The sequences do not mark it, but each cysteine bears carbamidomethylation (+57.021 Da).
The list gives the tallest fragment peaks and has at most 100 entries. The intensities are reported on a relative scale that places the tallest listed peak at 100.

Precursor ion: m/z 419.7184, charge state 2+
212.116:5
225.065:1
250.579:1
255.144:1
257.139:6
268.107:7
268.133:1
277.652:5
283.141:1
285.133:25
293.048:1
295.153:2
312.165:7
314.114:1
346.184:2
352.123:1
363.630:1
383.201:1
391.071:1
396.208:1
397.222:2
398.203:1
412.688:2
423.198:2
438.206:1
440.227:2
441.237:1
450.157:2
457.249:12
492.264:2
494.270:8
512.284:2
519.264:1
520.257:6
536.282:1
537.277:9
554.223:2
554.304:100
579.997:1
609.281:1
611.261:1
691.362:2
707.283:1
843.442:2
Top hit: FHPGAGPR
Confidence: highly likely, 90%
Elemental formula: C38H55N13O9
Monoisotopic mass: 837.4246 Da
Explained intensity: 73%
Bond coverage: 3 of 7
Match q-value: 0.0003
Neutral mass: 837.422 Da
Order not shown by the fragments: G4-R8
Peaks accounted for:
y(6)	554.304
b(2)	285.133
y(5)	457.249
y(6)-NH3	537.277
y(3)-NH3	312.165
a(2)	257.139
y(6)^2	277.652
y(5)-NH3	440.227
y(7)^2	346.184
y(7)	691.362
PGAG internal	283.141
y(2)-NH3	255.144
y(4)-NH3	383.201

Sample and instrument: Sampled organism(s): Caulobacter vibrioides NA1000. Sample conditions: strain: NA1000; material: whole cells. Proteins were digested with trypsin. Acquisition was done on timsTOF Pro.